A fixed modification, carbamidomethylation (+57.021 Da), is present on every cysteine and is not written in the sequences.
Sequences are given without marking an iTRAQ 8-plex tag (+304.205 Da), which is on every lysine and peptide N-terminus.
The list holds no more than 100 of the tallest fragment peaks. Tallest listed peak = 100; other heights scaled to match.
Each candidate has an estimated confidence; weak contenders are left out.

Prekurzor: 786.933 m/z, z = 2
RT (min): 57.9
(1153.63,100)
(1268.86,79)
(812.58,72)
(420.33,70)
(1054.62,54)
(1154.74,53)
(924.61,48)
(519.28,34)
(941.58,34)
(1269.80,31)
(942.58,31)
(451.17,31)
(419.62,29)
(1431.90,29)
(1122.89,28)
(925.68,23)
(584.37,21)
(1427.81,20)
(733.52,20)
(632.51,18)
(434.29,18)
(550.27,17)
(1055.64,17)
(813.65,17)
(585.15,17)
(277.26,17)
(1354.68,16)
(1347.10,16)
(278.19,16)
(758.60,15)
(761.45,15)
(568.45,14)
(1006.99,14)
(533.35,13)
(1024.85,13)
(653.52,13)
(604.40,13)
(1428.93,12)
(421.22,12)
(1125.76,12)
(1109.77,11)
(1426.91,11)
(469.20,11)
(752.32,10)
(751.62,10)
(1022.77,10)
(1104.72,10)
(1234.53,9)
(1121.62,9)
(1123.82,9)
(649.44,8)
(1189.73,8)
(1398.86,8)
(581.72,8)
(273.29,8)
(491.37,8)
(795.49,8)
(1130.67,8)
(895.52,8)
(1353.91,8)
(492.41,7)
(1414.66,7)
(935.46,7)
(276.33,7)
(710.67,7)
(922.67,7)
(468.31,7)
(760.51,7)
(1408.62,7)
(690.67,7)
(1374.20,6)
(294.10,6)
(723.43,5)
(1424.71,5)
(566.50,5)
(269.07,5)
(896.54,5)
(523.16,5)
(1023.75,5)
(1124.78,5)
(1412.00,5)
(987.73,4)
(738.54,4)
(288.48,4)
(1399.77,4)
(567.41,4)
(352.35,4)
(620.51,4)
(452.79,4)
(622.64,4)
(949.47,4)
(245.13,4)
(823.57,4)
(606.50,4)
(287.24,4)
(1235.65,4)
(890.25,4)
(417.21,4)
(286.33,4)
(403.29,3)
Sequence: DVLEYVVFER 0.99
Modified residues: only the fixed ones
Elemental formula: C66[13C]7H113N16[15N]O21
Calculated mass: 1571.8502 Da
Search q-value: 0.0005
From protein: Large ribosomal subunit protein mL45 (Mrpl45, A0A8I5ZTB9)
Location: 229-238
Measured neutral mass: 1571.851 Da
Residues whose order the peaks leave open: F8-E9
Fragment annotation:
1153.63: y9
812.58: y6
420.33: b1
1054.62: y8
1154.74: y9+i
924.61: b5
519.28: b2
941.58: y7
451.17: y3
925.68: b5+i
733.52: a4
632.51: b3
434.29: y3-NH3
550.27: y4
1055.64: y8+i
813.65: y6+i
761.45: b4
568.45: y9-H2O²⁺
533.35: y4-NH3
604.40: a3
421.22: b1+i
1104.72: b7-H2O
649.44: y5
1398.86: b9
491.37: a2
795.49: y6-NH3
1399.77: b9+i
287.24: y2-NH3
286.33: y2-H2O

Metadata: The origin of the sample is Rattus rattus. Recorded for this sample: material: INS-1E insulinoma cells; strain: INS-1E. The sample was digested using trypsin. Note that the data were acquired on LTQ Orbitrap Velos with CID fragmentation. Expect fragment mass errors of up to 0.5 m/z.